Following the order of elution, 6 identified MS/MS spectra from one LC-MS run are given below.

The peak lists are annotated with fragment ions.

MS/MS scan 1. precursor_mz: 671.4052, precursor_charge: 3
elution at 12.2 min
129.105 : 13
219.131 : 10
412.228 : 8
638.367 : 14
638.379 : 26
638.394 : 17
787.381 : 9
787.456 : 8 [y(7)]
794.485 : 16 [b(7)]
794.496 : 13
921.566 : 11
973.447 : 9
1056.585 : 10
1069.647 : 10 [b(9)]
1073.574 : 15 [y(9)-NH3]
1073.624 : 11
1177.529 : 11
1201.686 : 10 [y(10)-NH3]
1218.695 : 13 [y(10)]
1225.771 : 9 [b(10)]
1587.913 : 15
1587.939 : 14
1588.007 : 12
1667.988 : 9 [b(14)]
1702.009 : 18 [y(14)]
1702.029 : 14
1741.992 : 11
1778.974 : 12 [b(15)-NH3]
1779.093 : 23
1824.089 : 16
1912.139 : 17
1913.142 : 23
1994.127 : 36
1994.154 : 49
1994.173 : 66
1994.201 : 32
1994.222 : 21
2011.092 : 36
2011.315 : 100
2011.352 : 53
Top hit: GPRELLKKFRQARSQVV, 90%
Modified residues: none
Elemental formula: C89H154N30O23
Calculated mass: 2011.1803 Da
Protein: Procollagen-lysine,2-oxoglutarate 5-dioxygenase 1 (PLOD1, Q02809)

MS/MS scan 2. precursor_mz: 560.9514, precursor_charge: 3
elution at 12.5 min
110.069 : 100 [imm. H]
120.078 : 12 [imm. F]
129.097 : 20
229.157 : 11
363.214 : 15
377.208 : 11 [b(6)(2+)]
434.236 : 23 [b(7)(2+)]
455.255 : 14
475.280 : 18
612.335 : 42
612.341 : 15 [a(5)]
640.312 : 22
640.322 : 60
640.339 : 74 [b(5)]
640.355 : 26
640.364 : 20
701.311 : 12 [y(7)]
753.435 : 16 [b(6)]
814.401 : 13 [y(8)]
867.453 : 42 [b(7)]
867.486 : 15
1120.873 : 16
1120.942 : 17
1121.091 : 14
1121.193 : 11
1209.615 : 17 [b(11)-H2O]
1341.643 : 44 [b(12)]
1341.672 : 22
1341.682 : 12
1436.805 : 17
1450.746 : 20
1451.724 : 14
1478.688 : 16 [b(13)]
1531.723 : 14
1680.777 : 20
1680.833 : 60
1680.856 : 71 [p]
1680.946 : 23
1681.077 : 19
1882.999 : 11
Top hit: AQRFHINLCSGNHIA, 90%
Modified residues: none
Elemental formula: C72H113N25O20S
Calculated mass: 1679.8314 Da
Protein: Galectin-9 (LGALS9, O00182)

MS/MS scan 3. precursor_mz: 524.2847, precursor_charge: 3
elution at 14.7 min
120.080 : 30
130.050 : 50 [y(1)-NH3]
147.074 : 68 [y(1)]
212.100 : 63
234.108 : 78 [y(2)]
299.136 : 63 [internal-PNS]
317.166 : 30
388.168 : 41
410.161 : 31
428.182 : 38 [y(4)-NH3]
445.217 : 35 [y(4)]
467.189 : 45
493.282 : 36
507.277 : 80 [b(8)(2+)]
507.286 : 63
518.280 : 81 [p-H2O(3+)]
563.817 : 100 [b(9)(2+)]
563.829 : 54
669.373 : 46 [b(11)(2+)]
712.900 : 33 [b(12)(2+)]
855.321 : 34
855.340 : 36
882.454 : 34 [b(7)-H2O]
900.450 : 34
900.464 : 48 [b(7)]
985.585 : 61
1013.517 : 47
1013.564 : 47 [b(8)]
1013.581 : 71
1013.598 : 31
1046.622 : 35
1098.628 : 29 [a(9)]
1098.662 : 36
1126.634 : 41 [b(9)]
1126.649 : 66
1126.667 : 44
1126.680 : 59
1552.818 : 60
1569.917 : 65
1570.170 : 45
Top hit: RKQEWTAIIPNSQ, 90%
Modified residues: none
Elemental formula: C69H111N21O21
Calculated mass: 1569.8263 Da
Protein: T-cell immunomodulatory protein (ITFG1, Q8TB96)

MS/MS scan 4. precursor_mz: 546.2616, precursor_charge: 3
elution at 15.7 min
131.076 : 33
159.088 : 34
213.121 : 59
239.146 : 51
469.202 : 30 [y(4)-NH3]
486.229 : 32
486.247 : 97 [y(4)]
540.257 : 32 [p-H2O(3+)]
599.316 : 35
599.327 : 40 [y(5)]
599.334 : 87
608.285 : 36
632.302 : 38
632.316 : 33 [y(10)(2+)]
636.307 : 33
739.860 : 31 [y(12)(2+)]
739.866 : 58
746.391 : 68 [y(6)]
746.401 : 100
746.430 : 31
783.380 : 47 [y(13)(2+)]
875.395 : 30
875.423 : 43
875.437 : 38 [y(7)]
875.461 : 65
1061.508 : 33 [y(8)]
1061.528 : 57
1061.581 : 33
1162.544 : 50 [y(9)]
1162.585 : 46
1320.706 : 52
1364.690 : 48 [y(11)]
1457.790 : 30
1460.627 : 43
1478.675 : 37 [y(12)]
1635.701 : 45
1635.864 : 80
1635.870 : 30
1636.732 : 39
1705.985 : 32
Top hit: ASNTTTWEFISSHR, 99%
Modified residues: none
Elemental formula: C71H105N21O24
Calculated mass: 1635.7641 Da
Protein: Palmitoyltransferase ZDHHC12 (ZDHHC12, Q96GR4)

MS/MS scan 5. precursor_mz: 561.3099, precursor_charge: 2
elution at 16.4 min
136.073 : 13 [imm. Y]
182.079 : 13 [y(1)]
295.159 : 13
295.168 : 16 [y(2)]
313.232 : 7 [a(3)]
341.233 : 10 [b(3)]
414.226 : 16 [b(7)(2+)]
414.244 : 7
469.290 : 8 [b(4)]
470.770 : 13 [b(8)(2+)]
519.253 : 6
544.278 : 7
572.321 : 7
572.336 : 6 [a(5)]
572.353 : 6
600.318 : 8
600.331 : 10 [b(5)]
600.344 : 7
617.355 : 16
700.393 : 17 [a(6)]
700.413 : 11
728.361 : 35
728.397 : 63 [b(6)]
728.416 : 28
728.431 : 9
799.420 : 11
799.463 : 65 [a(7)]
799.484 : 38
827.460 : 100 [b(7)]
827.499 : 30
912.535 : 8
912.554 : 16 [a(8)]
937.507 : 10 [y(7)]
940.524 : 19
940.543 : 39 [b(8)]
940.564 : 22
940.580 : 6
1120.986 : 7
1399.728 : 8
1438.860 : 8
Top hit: ALRQMQVLY, 99%
Modified residues: none
Elemental formula: C50H84N14O13S
Calculated mass: 1120.6063 Da
Protein: Signal transducer and activator of transcription 5A (STAT5A, P42229)

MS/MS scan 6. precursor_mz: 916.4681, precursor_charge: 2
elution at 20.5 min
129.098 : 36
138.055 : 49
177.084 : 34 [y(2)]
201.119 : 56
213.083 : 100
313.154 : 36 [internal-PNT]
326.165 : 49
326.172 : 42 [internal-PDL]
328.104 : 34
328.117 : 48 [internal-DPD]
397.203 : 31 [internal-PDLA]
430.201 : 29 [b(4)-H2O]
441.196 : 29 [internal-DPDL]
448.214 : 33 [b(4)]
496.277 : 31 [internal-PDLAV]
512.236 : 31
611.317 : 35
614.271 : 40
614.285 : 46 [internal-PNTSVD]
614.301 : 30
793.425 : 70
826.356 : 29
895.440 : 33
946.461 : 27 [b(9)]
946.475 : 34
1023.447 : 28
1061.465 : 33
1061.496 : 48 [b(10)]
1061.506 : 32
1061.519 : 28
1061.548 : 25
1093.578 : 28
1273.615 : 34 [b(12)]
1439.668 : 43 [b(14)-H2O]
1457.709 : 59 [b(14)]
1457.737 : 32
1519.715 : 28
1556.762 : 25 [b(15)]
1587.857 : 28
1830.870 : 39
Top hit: FGKDPNTSVDPDLAVVTG, 90%
Modified residues: none
Elemental formula: C80H126N20O29
Calculated mass: 1830.9000 Da
Protein: Heat shock 70 kDa protein 13 (HSPA13, P48723)

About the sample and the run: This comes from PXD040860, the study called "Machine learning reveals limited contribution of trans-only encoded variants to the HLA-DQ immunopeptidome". Sample origin: Homo sapiens. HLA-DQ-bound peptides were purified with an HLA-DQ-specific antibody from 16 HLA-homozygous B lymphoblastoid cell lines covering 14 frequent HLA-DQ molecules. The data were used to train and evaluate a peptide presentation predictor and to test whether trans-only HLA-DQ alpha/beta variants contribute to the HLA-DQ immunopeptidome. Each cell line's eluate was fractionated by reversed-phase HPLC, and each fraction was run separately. Sample details: run type: fraction series; strain: IHW09060; material: HLA-homozygous B lymphoblastoid cells; medium: RPMI with 15% fetal bovine serum and sodium pyruvate; extract: HLA-DQ-bound peptides (SPVL3 antibody affinity eluate); fraction: RP-HPLC fraction 21. These peptides were analyzed without prior protease digestion. For these measurements the instrument was TripleTOF 5600.